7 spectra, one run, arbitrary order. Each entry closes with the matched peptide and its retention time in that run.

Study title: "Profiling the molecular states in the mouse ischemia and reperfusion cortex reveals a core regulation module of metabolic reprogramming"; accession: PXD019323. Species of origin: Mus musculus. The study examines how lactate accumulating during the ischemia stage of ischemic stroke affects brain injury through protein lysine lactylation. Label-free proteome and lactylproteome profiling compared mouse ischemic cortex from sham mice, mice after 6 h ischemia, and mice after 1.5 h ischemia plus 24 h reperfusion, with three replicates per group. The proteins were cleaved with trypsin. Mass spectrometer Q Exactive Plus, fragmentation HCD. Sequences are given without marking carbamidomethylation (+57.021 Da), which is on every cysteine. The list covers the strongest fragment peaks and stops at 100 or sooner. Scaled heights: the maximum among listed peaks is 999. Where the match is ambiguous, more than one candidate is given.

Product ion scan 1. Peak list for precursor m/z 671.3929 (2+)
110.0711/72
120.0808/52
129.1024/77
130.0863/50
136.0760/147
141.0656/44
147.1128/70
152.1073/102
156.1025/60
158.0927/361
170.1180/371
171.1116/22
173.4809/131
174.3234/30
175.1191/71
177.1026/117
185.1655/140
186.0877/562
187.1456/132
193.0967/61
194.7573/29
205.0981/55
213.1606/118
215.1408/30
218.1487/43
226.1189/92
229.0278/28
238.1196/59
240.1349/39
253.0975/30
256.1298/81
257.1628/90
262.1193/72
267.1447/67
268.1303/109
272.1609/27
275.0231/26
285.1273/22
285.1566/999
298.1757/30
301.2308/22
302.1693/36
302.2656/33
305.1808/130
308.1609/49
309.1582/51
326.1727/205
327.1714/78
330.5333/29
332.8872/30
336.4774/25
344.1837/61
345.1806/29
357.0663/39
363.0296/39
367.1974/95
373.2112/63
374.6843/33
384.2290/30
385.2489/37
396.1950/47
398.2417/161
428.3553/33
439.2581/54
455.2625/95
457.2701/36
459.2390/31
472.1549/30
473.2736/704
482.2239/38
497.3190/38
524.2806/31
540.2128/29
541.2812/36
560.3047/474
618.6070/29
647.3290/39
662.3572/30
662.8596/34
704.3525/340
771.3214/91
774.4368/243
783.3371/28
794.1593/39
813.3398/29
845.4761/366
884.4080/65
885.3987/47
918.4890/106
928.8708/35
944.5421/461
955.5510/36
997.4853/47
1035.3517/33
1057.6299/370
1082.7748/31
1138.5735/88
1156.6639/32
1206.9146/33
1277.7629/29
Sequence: NAVIVAK(+86.04)SPASAK - highly likely
Matched peaks: y1 (147.1128) | y2 (218.1487) | y3 (305.1808) | y5 (473.2736) | y6 (560.3047) | y7 (774.4368) | y8 (845.4761) | y9 (944.5421) | y10 (1057.6299) | b2 (186.0877) | b3 (285.1566) | b4 (398.2417) | y1-H2O (129.1024) | y1-NH3 (130.0863) | y5-H2O (455.2625) | b3-H2O (267.1447) | b3-NH3 (268.1303) | a2 (158.0927) | a3 (257.1628) | internal AV (171.1116) | internal VI-CO (185.1655) | internal VI (213.1606) | internal SPA-H2O (238.1196) | internal SPA (256.1298) | internal K(+86.04)S (302.1693) | internal AK(+86.04)S (373.2112)
Retention time: 18.3 min

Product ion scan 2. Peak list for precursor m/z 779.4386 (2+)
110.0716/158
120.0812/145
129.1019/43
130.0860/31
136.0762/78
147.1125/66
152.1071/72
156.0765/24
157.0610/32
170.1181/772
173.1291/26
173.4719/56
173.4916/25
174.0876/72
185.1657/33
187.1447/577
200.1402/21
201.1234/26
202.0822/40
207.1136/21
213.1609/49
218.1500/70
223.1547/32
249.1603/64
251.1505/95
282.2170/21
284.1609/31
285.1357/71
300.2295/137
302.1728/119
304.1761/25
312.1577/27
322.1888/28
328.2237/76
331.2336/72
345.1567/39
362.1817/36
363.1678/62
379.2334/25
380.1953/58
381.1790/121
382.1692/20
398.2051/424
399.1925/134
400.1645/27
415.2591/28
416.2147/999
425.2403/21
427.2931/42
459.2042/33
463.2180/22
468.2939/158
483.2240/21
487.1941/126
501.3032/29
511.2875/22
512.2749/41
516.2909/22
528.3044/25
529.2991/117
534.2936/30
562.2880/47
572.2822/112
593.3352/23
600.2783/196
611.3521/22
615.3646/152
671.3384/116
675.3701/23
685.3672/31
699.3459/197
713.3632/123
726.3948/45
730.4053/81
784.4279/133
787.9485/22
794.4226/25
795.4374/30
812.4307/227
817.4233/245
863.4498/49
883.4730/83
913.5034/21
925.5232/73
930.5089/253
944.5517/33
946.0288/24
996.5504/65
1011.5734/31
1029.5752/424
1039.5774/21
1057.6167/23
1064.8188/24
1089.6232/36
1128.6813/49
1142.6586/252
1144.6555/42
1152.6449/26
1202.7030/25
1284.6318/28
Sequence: NSK(+86.04)IVISDFHLAK - highly likely
Matched peaks: y1 (147.1125) | y2 (218.1500) | y3 (331.2336) | y4 (468.2939) | y5 (615.3646) | y7 (817.4233) | y8 (930.5089) | y9 (1029.5752) | y10 (1142.6586) | b2 (202.0822) | b3 (416.2147) | b4 (529.2991) | y1-H2O (129.1019) | y1-NH3 (130.0860) | y2-H2O (200.1402) | y2-NH3 (201.1234) | y6-NH3 (713.3632) | y9-H2O (1011.5734) | b3-H2O (398.2051) | b3-NH3 (399.1925) | b4-H2O (511.2875) | b4-NH3 (512.2749) | a2 (174.0876) | a4 (501.3032) | internal IV-CO (185.1657) | internal IV (213.1609) | internal HL-CO (223.1547) | internal HL (251.1505) | internal SK(+86.04)-H2O (284.1609) | internal FH (285.1357) | internal K(+86.04)I-CO (300.2295) | internal SK(+86.04) (302.1728) | internal HLA (322.1888) | internal K(+86.04)I (328.2237) | internal DFH (400.1645) | internal SK(+86.04)I (415.2591) | internal K(+86.04)IV (427.2931) | internal ISDF (463.2180) | internal SDFH (487.1941) | imm. H (110.0716) | imm. F (120.0812)
Retention time: 30.8 min

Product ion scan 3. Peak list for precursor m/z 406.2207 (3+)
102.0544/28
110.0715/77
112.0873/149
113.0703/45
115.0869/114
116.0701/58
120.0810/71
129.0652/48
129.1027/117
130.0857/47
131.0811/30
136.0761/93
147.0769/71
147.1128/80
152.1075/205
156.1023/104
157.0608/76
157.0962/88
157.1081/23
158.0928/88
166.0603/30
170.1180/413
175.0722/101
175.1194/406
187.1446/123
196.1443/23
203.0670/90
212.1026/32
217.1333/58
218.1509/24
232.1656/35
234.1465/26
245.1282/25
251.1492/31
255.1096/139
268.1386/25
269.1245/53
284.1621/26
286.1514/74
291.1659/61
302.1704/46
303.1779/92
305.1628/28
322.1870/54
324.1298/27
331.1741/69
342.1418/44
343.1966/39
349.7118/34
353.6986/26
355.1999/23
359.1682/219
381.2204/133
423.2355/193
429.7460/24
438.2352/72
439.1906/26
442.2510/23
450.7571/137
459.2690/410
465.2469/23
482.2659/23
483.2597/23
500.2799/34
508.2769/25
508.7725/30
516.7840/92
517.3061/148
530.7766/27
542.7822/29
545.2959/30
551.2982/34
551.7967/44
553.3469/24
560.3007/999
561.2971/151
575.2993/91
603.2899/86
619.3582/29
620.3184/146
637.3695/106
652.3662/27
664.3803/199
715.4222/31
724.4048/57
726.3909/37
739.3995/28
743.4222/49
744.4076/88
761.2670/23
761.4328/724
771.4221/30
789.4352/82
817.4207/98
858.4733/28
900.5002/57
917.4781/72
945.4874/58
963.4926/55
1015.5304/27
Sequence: PSDRPFK(+86.04)QR - highly likely
Matched peaks: y1 (175.1194) | y2 (303.1779) | y3 (517.3061) | y4 (664.3803) | y5 (761.4328) | y5²⁺ (381.2204) | y6²⁺ (459.2690) | y7²⁺ (516.7840) | y8²⁺ (560.3007) | y1-H2O (157.1081) | y1-NH3 (158.0928) | y2-NH3 (286.1514) | y3-NH3 (500.2799) | y5-NH3 (744.4076) | y6-NH3 (900.5002) | y6-NH3²⁺ (450.7571) | y7-NH3 (1015.5304) | y8-H2O²⁺ (551.2982) | b4-NH3 (439.1906) | b5-H2O²⁺ (268.1386) | a2 (157.0962) | internal SD-CO (175.0722) | internal SD (203.0670) | internal PF-CO (217.1333) | internal PF (245.1282) | internal K(+86.04)Q (343.1966) | internal SDR (359.1682) | imm. R-NH3 (112.0873) | imm. F (120.0810) | y8-H2O²⁺ M+1 (551.7967)
Retention time: 8.9 min

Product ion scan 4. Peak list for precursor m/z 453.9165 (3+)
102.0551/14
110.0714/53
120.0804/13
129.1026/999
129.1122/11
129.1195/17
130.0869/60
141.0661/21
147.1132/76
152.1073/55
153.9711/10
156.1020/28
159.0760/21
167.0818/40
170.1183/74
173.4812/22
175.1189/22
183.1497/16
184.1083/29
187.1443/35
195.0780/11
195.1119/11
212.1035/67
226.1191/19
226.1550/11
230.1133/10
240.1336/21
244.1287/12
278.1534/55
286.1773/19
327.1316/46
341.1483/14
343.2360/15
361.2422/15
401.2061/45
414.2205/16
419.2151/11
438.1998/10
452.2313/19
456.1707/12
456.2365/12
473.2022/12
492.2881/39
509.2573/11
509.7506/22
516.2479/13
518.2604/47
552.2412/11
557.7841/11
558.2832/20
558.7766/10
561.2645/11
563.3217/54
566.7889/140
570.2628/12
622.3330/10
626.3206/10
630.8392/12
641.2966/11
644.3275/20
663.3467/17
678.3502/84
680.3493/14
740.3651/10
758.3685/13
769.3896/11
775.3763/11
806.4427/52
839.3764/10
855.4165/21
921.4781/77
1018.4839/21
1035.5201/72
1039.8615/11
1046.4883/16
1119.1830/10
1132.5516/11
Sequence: VKPNDKDAK(+86.04)MK - highly likely
Matched peaks: y1 (147.1132) | y2 (278.1534) | y3 (492.2881) | y4 (563.3217) | y5 (678.3502) | y6 (806.4427) | y7 (921.4781) | y8 (1035.5201) | y8²⁺ (518.2604) | y9 (1132.5516) | y9²⁺ (566.7889) | y10²⁺ (630.8392) | y1-H2O (129.1026) | y1-NH3 (130.0869) | y7-H2O²⁺ (452.2313) | y8-NH3 (1018.4839) | y8-H2O²⁺ (509.2573) | y8-NH3²⁺ (509.7506) | y9-H2O²⁺ (557.7841) | y9-NH3²⁺ (558.2832) | y10-NH3²⁺ (622.3330) | internal PND (327.1316) | internal DAK(+86.04) (401.2061) | internal NDKD (473.2022)
Retention time: 5.5 min

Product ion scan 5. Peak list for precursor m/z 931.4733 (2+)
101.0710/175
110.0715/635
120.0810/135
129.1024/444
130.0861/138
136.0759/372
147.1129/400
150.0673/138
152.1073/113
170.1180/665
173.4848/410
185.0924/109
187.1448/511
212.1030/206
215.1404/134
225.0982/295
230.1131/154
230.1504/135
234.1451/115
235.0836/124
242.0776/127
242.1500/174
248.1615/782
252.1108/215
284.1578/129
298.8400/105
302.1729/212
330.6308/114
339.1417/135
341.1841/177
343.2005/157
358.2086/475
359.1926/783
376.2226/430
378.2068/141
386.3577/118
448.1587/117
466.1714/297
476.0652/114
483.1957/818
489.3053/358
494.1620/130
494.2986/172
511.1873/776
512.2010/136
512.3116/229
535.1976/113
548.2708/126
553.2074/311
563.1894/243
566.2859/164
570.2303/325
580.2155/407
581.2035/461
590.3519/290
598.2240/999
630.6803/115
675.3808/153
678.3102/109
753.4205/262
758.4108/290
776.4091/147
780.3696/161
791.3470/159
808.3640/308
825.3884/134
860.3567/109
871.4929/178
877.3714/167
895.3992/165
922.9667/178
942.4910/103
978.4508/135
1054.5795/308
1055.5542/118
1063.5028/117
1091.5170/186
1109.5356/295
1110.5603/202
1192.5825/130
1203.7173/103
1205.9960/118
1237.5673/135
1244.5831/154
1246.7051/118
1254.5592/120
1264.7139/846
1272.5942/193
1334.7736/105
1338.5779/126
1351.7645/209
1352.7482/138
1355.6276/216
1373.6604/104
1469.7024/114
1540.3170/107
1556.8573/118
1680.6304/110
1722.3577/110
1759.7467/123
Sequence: GSDNHSPISK(+86.04)YTIQTK - highly likely
Matched peaks: y1 (147.1129) | y2 (248.1615) | y3 (376.2226) | y4 (489.3053) | y5 (590.3519) | y6 (753.4205) | y8 (1054.5795) | y10 (1264.7139) | y11 (1351.7645) | b5 (511.1873) | b6 (598.2240) | b8 (808.3640) | b9 (895.3992) | b10 (1109.5356) | b11 (1272.5942) | b12 (1373.6604) | y1-H2O (129.1024) | y1-NH3 (130.0861) | y2-H2O (230.1504) | y3-H2O (358.2086) | y3-NH3 (359.1926) | y10-H2O (1246.7051) | b3-H2O (242.0776) | b5-NH3 (494.1620) | b6-H2O (580.2155) | b6-NH3 (581.2035) | b8-NH3 (791.3470) | b9-H2O (877.3714) | b10-H2O (1091.5170) | b11-H2O (1254.5592) | b12-H2O (1355.6276) | b12-H2O²⁺ (678.3102) | b13-NH3 (1469.7024) | a5 (483.1957) | a6 (570.2303) | a8 (780.3696) | precursor-NH3²⁺ (922.9667) | internal SP (185.0924) | internal TI-CO (187.1448) | internal QT-H2O (212.1030) | internal TI (215.1404) | internal HS (225.0982) | internal QT (230.1131) | internal IQ (242.1500) | internal NH (252.1108) | internal SK(+86.04) (302.1729) | internal NHS (339.1417) | internal TIQ (343.2005) | internal K(+86.04)Y (378.2068) | internal PISK(+86.04) (512.3116) | internal SK(+86.04)YT (566.2859) | imm. Q (101.0710) | imm. H (110.0715) | imm. Y (136.0759)
Retention time: 20.8 min

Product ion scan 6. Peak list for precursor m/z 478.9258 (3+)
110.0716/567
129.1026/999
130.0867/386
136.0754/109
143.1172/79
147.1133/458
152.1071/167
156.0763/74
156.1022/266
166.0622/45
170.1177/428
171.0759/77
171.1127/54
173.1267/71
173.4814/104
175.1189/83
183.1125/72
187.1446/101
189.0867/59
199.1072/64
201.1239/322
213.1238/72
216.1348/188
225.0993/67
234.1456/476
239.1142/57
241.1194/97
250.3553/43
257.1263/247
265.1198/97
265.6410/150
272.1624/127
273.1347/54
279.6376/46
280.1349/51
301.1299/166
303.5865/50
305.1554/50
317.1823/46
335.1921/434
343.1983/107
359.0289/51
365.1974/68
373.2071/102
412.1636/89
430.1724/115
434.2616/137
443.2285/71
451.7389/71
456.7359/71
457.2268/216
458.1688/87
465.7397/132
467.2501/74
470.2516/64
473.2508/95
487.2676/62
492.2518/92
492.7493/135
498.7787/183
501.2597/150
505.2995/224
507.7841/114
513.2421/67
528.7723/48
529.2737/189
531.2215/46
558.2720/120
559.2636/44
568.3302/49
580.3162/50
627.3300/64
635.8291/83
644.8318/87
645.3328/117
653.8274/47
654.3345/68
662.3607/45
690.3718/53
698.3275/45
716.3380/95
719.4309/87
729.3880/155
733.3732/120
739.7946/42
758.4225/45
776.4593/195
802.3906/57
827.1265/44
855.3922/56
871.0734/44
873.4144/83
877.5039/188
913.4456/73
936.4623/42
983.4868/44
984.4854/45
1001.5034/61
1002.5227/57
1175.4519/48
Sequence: KEYHTGK(+86.04)AVTSK - highly likely
Matched peaks: y1 (147.1133) | y2 (234.1456) | y3 (335.1921) | y4 (434.2616) | y5 (505.2995) | y6 (719.4309) | y7 (776.4593) | y8 (877.5039) | y9²⁺ (507.7841) | b4 (558.2720) | b4²⁺ (279.6376) | b6 (716.3380) | b7²⁺ (465.7397) | b8 (1001.5034) | b8²⁺ (501.2597) | b11²⁺ (644.8318) | y1-H2O (129.1026) | y1-NH3 (130.0867) | y2-H2O (216.1348) | y3-H2O (317.1823) | y9-H2O²⁺ (498.7787) | y10-H2O²⁺ (580.3162) | b2-NH3 (241.1194) | b6-H2O (698.3275) | b7-NH3 (913.4456) | b7-H2O²⁺ (456.7359) | b7-NH3²⁺ (457.2268) | b8-NH3 (984.4854) | b8-H2O²⁺ (492.2518) | b8-NH3²⁺ (492.7493) | b11-H2O²⁺ (635.8291) | precursor-NH3³⁺ (473.2508) | internal AV-CO (143.1172) | internal TS-H2O (171.0759) | internal AV (171.1127) | internal VT-H2O (183.1125) | internal TS (189.0867) | internal VT (201.1239) | internal HT (239.1142) | internal GK(+86.04) (272.1624) | internal YH-CO (273.1347) | internal YH (301.1299) | internal GK(+86.04)A (343.1983) | internal TGK(+86.04) (373.2071) | internal EYH-H2O (412.1636) | internal EYH (430.1724) | internal EYHT (531.2215) | imm. H (110.0716) | imm. Y (136.0754) | b11²⁺ M+1 (645.3328)
Retention time: 5.6 min

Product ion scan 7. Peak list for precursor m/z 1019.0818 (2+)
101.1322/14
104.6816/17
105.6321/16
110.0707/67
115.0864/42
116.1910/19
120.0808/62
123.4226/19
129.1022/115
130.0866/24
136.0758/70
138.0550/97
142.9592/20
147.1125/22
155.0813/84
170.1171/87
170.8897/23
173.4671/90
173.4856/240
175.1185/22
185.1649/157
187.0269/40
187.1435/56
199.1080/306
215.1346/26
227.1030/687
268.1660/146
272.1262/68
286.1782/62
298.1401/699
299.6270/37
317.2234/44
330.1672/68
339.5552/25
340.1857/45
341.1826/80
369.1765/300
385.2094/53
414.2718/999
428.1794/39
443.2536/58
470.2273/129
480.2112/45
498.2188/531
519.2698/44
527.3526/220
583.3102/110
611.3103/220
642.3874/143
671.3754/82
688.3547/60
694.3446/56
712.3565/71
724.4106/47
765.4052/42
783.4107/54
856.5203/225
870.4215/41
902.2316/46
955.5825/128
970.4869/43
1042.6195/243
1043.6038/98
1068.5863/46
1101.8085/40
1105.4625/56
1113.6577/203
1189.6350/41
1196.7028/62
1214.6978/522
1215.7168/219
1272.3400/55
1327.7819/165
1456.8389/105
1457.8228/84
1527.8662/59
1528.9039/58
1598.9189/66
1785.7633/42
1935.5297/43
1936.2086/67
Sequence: LVPEAAEITASVK(+86.04)DLPGLK - highly likely
Matched peaks: y1 (147.1125) | y3 (317.2234) | y4 (414.2718) | y5 (527.3526) | y6 (642.3874) | y7 (856.5203) | y8 (955.5825) | y9 (1042.6195) | y10 (1113.6577) | y11 (1214.6978) | y12 (1327.7819) | y13 (1456.8389) | y14 (1527.8662) | y15 (1598.9189) | y1-H2O (129.1022) | y1-NH3 (130.0866) | y11-H2O (1196.7028) | a2 (185.1649) | internal LPG (268.1660) | internal EAA (272.1262) | internal ITA (286.1782) | internal PEA (298.1401) | internal PEAA (369.1765) | internal AAEI (385.2094) | internal K(+86.04)DL (443.2536) | internal PEAAE (498.2188) | internal PEAAEI (611.3103)
Retention time: 45.5 min